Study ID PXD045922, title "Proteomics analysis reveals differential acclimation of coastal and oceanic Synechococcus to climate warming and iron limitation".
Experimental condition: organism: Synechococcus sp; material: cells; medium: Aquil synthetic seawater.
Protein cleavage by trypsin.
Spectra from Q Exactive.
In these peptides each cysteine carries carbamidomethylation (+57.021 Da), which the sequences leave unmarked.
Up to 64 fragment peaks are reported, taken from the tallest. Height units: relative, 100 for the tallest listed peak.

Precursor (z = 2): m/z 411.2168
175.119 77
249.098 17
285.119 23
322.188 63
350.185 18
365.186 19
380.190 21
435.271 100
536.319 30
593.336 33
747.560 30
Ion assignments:
- 175.119: y1
- 322.188: y2
- 435.271: y3
- 536.319: y4
- 593.336: y5
Proposed peptides: {"GGNGTLFR": "confident"}
Molecular formula: C35H56N12O11 | Theoretical neutral mass: 820.4192 Da | Precursor error: -0.1 ppm | Cleavages seen: 5 of 7 | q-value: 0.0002 | Observed mass: 820.419 Da